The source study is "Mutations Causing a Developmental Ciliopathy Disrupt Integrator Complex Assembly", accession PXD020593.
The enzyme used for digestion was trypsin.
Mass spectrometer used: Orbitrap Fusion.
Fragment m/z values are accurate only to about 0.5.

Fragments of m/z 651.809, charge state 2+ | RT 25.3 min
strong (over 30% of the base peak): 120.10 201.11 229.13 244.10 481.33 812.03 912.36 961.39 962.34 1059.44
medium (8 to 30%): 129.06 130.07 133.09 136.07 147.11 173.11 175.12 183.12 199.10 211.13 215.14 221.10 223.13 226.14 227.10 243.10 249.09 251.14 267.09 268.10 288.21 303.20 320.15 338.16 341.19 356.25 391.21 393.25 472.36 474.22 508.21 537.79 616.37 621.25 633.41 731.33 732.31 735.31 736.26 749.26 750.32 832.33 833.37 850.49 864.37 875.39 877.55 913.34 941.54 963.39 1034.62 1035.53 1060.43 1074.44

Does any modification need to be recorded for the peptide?
No, none to report.

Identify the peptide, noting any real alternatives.
DQFYQFGEIR
Posterior probability: 99%
Lower-ranked matches: none

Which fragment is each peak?
175.12 (y1), 288.21 (y2), 474.22 (y4), 621.25 (y5), 749.26 (y6), 912.36 (y7), 1059.44 (y8), 244.10 (b2), 391.21 (b3), 731.33 (y6-H2O), 226.14 (b2-H2O), 227.10 (b2-NH3), 120.10 (imm F), 136.07 (imm Y), 750.32 (y6 isotope), 913.34 (y7 isotope), 1060.43 (y8 isotope)

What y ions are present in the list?
y1, y2, y4, y5, y6, y7 and y8.

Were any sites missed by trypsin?
None were missed.

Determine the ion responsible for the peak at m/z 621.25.
The annotation at m/z 621.25 is y5, which stands for the last 5 residues (FGEIR), charge 1+.